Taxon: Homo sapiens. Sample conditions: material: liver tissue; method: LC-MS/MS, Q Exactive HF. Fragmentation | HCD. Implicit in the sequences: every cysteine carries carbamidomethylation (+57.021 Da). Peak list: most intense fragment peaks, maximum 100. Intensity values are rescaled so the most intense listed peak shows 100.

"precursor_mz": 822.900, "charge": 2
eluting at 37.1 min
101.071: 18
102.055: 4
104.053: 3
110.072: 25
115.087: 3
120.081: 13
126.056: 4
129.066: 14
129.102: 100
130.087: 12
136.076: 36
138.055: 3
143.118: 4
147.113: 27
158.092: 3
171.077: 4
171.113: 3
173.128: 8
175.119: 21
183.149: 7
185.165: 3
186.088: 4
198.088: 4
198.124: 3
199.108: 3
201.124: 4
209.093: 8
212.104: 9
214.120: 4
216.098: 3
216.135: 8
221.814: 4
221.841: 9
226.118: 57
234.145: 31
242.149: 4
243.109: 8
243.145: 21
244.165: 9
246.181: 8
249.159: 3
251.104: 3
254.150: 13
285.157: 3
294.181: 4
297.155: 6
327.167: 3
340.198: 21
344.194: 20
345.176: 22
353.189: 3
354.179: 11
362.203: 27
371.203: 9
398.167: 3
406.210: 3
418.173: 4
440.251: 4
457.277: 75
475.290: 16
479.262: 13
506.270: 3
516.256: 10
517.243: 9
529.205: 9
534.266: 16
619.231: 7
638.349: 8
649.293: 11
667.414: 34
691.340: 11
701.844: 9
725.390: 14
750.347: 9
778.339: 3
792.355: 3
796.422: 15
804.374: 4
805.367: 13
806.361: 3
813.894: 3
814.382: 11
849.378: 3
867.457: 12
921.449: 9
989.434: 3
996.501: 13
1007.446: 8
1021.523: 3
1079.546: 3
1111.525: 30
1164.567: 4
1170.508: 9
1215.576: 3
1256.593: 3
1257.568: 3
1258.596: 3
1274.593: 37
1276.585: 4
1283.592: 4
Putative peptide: GANKYDEAASYIQSK (very high)
Molecular formula: C71H109N19O26; Matched intensity: 64%; From protein: Guanine nucleotide-binding protein G(i) subunit alpha-2 (GNAI2, P04899); Residues: 293-307; Species: Homo sapiens; Neutral mass: 1643.785 Da; Residues whose order the peaks leave open: G1-A2
Assigned peaks: {"101.071": "a2", "102.055": "E immonium", "129.066": "b2", "129.102": "y1-H2O", "130.087": "y1-NH3", "136.076": "Y immonium", "147.113": "y1", "158.092": "AN-CO internal", "186.088": "AN internal", "198.088": "QS-H2O internal", "216.098": "QS internal", "216.135": "y2-H2O", "234.145": "y2", "242.149": "IQ internal", "243.109": "b3", "243.145": "NK internal", "251.104": "SY internal", "344.194": "y3-H2O", "345.176": "y3-NH3", "353.189": "b4-H2O", "354.179": "b4-NH3", "362.203": "y3", "371.203": "b4", "406.210": "NKY internal", "457.277": "y4-H2O", "475.290": "y4", "506.270": "a5", "516.256": "b5-H2O", "517.243": "b5-NH3", "534.266": "b5", "638.349": "y5", "649.293": "b6", "701.844": "y12++", "725.390": "y6", "750.347": "y13-NH3++", "778.339": "b7", "796.422": "y7", "813.894": "prec-H2O++", "814.382": "prec-NH3++", "849.378": "b8", "867.457": "y8", "989.434": "b10-H2O", "996.501": "y9", "1007.446": "b10", "1111.525": "y10", "1170.508": "b11", "1256.593": "y11-H2O", "1257.568": "y11-NH3", "1274.593": "y11", "1283.592": "b12"}